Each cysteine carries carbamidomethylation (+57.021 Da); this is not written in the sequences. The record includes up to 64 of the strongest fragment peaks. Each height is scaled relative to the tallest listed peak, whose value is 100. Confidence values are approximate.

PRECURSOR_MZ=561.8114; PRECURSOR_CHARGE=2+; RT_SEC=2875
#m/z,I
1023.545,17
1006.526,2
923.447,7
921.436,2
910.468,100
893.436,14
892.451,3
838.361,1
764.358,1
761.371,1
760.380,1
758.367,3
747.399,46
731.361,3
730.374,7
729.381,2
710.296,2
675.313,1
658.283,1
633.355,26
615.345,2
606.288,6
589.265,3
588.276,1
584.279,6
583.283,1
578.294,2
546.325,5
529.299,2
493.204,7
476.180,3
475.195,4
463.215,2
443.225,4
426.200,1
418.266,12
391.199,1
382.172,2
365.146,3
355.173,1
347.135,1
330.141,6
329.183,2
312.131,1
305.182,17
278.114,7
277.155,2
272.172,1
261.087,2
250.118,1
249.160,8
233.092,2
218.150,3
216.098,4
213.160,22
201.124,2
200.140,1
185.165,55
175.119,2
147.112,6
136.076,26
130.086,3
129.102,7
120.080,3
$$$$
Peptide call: VLYNSQISAK (0.99)
Modifications: none | Monoisotopic mass: 1121.6081 Da | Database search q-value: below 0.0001 | From protein: DUF4773 domain-containing protein (g.30319, A0A1B6H059) | Protein positions: 126-135 | Observed mass: 1121.608 Da
What each peak is: 147.112 -> y1+, 218.150 -> y2+, 305.182 -> y3+, 418.266 -> y4+, 546.325 -> y5+, 633.355 -> y6+, 747.399 -> y7+, 910.468 -> y8+, 1023.545 -> y9+, 213.160 -> b2+, 129.102 -> y1-H2O+, 130.086 -> y1-NH3+, 200.140 -> y2-H2O+, 201.124 -> y2-NH3+, 529.299 -> y5-NH3+, 615.345 -> y6-H2O+, 730.374 -> y7-NH3+, 892.451 -> y8-H2O+, 893.436 -> y8-NH3+, 1006.526 -> y9-NH3+, 185.165 -> a2+, 216.098 -> internal SQ, 249.160 -> internal LY-CO, 250.118 -> internal YN-CO, 277.155 -> internal LY, 278.114 -> internal YN, 312.131 -> internal NSQ-H2O, 329.183 -> internal SQI, 330.141 -> internal NSQ, 347.135 -> internal YNS-H2O, 365.146 -> internal YNS, 391.199 -> internal LYN, 443.225 -> internal NSQI, 493.204 -> internal YNSQ, 136.076 -> imm(Y)

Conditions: Sample conditions: organism: Cuerna striata; material: spermatostyles (pooled from several males); extract: SDS-PAGE gel slice, in-gel tryptic digest; fraction: gel slice 2. Proteins were cut into peptides with trypsin. The data come from Orbitrap Fusion Lumos.